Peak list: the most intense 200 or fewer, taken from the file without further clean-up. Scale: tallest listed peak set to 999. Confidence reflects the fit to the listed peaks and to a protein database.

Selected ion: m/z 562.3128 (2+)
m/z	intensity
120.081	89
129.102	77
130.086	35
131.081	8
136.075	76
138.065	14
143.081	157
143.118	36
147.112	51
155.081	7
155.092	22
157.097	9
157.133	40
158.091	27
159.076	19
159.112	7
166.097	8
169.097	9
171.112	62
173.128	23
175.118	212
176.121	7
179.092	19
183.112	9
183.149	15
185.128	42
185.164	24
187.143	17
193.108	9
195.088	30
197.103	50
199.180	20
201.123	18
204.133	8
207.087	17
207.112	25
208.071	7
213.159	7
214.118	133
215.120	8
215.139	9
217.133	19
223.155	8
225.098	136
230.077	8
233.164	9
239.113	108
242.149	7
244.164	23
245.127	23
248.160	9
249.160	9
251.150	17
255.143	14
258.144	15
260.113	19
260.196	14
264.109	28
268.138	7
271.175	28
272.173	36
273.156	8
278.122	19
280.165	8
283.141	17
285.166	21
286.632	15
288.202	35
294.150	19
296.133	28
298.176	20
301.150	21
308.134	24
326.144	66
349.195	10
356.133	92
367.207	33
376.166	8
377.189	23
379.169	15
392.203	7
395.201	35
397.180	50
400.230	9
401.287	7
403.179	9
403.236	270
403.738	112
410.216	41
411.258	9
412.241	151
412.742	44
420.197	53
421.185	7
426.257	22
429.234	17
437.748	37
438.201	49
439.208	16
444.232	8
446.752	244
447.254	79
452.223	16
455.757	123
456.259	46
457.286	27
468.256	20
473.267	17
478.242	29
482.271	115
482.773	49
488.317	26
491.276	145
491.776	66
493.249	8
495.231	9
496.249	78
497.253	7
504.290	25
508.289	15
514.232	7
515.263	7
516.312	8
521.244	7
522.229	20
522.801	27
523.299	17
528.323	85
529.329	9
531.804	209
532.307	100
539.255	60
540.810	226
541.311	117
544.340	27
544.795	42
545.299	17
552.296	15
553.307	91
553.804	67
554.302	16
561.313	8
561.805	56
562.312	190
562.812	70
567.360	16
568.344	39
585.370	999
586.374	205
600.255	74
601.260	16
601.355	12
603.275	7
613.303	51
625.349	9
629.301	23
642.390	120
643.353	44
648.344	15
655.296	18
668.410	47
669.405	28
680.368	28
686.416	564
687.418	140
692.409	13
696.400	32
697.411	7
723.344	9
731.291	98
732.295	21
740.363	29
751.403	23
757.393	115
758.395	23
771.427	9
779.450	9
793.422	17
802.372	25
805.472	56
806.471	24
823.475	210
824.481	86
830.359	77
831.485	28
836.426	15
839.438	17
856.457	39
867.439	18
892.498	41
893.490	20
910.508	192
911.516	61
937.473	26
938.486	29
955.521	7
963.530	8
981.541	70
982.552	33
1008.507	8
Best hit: [Carbamyl]-VASHTPSLLR
Confidence in the match: 99%
Runners-up: none
PTMs: carbamylation on the N-terminus
Elemental formula: C48H82N16O15
Calculated mass: 1122.6146 Da
Precursor mass error: -3.1 ppm
Bond coverage: 9 of 9
Species: Homo sapiens
Measured neutral mass: 1122.611 Da
What each peak is:
175.118 → y1
288.202 → y2
401.287 → y3
488.317 → y4
585.370 → y5
686.416 → y6
823.475 → y7
412.241 → y7(2+)
910.508 → y8
455.757 → y8(2+)
981.541 → y9
491.276 → y9(2+)
143.081 → b1
214.118 → b2
301.150 → b3
539.255 → b5
723.344 → b7
836.426 → b8
158.091 → y1-17
271.175 → y2-17
567.360 → y5-18
568.344 → y5-17
668.410 → y6-18
805.472 → y7-18
403.236 → y7-18(2+)
892.498 → y8-18
446.752 → y8-18(2+)
963.530 → y9-18
482.271 → y9-18(2+)
283.141 → b3-18
420.197 → b4-18
521.244 → b5-18
273.156 → a3
553.307 → p-18(2+)
562.312 → p(2+)
131.081 → int(AS-28)
159.076 → int(AS)
173.128 → int(SL-28)
183.112 → int(SL-18)
197.103 → int(SH-28)
201.123 → int(SL)
207.087 → int(SH-18)
225.098 → int(SH)
239.113 → int(HT)
278.122 → int(ASH-18)
280.165 → int(PSL-18)
296.133 → int(ASH)
298.176 → int(PSL)
308.134 → int(SHT-18)
326.144 → int(SHT)
397.180 → int(ASHT)
411.258 → int(PSLL)
176.121 → y1 iso1
215.120 → b2 iso1
403.738 → y7-18(2+) iso1
412.742 → y7(2+) iso1
447.254 → y8-18(2+) iso1
456.259 → y8(2+) iso1
482.773 → y9-18(2+) iso1
491.776 → y9(2+) iso1
553.804 → p-18(2+) iso1
554.302 → p-18(2+) iso2
562.812 → p(2+) iso1
586.374 → y5 iso1
687.418 → y6 iso1
806.471 → y7-18 iso1
824.481 → y7 iso1
911.516 → y8 iso1
982.552 → y9 iso1

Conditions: Source species: Homo sapiens. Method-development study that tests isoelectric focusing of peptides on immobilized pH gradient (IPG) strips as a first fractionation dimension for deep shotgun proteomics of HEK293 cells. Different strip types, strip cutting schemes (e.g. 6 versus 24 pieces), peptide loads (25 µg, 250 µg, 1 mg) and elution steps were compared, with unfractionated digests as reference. Protease for the digest: trypsin. Fragmentation by HCD.